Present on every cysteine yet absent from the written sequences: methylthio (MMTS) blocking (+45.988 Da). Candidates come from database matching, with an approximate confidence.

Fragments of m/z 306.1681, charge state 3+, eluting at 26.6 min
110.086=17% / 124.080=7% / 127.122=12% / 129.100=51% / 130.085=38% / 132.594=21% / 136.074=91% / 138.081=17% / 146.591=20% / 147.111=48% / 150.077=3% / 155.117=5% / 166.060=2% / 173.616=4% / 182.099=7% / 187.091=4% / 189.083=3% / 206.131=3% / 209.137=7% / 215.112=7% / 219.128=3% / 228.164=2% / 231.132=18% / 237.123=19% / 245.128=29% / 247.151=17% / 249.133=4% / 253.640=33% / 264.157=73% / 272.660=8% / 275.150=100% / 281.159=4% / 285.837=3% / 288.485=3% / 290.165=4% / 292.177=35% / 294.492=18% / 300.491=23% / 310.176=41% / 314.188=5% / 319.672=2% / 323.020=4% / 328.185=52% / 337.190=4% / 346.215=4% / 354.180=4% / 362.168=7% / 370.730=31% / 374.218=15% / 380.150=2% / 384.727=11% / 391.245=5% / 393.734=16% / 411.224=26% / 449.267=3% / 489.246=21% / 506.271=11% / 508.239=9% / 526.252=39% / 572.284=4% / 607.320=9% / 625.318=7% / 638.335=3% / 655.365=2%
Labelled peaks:
127.122,a1
130.085,y1-NH3
136.074,Y immonium
138.081,b2-NH3++
146.591,b2++
147.111,y1
155.117,b1
245.128,b4-NH3++
253.640,b4++
275.150,b2-NH3
292.177,b2
300.491,parent-NH3+++
310.176,y2
374.218,b3-NH3
391.245,b3
411.224,y3
489.246,b4-NH3
506.271,b4
508.239,y4-H2O
526.252,y4
607.320,b5
625.318,y5
Proposed peptides:
  (+26.02)-KHVDTYK [high]
Theoretical neutral mass: 915.4814 Da
Precursor mass error: +1.1 ppm
Explained intensity: 58%
Cleavages seen: 6 of 6
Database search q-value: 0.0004
Neutral mass: 915.482 Da
Order taken from the database: none

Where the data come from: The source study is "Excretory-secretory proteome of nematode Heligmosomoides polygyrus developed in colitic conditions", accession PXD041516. Derived from Heligmosomoides polygyrus bakeri. Conditions of this sample: material: excretory-secretory products; time: L4 stage (6 days post infection). Enzymatic digestion was performed using trypsin. Spectra from LTQ Orbitrap Elite.